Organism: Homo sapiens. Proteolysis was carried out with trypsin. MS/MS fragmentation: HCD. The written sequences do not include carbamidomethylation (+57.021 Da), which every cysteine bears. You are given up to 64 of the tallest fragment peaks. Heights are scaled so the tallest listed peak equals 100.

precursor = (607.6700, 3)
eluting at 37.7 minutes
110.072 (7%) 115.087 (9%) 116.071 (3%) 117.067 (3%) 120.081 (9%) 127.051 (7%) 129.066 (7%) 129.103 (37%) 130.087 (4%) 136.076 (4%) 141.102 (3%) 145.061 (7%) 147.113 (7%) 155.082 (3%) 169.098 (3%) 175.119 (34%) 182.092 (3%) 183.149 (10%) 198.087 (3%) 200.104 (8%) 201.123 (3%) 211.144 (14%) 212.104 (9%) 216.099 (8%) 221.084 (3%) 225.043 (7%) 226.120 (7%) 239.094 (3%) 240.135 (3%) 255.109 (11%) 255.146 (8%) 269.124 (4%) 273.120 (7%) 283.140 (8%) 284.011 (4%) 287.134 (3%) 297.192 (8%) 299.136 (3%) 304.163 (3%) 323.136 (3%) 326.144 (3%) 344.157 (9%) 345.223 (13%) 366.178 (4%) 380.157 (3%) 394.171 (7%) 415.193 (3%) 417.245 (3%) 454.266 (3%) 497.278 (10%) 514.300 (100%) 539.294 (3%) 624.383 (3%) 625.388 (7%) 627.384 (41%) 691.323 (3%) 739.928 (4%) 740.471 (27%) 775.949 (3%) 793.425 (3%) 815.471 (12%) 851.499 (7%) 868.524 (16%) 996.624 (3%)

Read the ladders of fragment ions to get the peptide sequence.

Converting the precursor at m/z 607.6700 (3+) to neutral mass gives 1819.988 Da.

From a start of water plus a proton (19.018), the y ions read from the C-terminal end:
y1 175.119: +156.101 = R
y2 304.163: +129.044 = E
y3 417.245: +113.082 = L/I
y4 514.300: +97.055 = P
y5 627.384: +113.084 = L/I
y6 740.471: +113.087 = L/I
y7 868.524: +128.053 = Q
y8 996.624: +128.100 = K
Subtract the last y ion from the whole peptide (MH+): 824.37 = residues left unassigned

Take a proton (1.007) as the start and read the b series from the N-terminus:
b2 145.061: +144.054 = possibly G + S (order not shown)
b3 273.120: +128.059 = Q
b4 344.157: +71.037 = A
b5 415.193: +71.036 = A

Across the two ladders, b 415.193 to the complement of y 996.624: 410.19 = residues left unassigned

Combined: {144.054}QAA{410.19}KQLLPLER. These steps give only the mass of each gap. Read L as L or I.

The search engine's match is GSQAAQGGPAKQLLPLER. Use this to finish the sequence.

The gap of 144.054 is GS, calculated 144.053.
The gap of 410.19 is QGGPA, calculated 410.191.
Peptide mass: 1819.990 Da (calculated).

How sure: 99%
Peak annotations:
- a2, 117.067
- b2-18, 127.051
- int. PA-28, 141.102
- b2, 145.061
- int. GP, 155.082
- int. PA, 169.098
- y1, 175.119
- int. LP-28, 183.149
- int. SQ-18, 198.087
- int. QA, 200.104
- int. LP, 211.144
- int. GGP, 212.104
- int. SQ, 216.099
- int. GPA, 226.120
- b3-18, 255.109
- b3, 273.120
- int. GGPA, 283.140
- y2-17, 287.134
- int. PAK, 297.192
- y2, 304.163
- b4-18, 326.144
- b4, 344.157
- b5, 415.193
- y3, 417.245
- y4-17, 497.278
- y4, 514.300
- y5, 627.384
- y6, 740.471
- y7-17, 851.499
- y7, 868.524
- y8, 996.624